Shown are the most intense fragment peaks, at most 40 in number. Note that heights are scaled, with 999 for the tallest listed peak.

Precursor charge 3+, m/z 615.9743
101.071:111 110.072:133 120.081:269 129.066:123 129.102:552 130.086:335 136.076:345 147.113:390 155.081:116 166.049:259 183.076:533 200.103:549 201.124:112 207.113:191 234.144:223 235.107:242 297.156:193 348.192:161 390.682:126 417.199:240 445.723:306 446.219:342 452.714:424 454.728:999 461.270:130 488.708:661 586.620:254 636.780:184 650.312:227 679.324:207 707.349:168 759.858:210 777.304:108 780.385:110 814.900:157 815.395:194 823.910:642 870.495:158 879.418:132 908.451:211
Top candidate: AQSFIYIDPAQIVQSK, carrying a potassium ion in place of a proton (+37.956 Da) at an undetermined site (40%)
Neutral mass: 1844.901 Da
Identified fragments: 147.113 y1+, 234.144 y2+, 461.270 y4+, 870.495 y8+, 650.312 y11++, 780.385 y13++, 823.910 y14++, 200.103 b2+, 129.102 y1-H2O+, 130.086 y1-NH3+, 814.900 y14-H2O++, 815.395 y14-NH3++, 879.418 y15-NH3++, 183.076 b2-NH3+, 297.156 int(PAQ), 348.192 int(SFI), 101.071 immonium Q, 120.081 immonium F, 136.076 immonium Y

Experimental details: Source organism: Salmo salar. The sample: material: blood serum. Proteolysis was carried out with trypsin. Note that the data were acquired on Q Exactive with HCD fragmentation.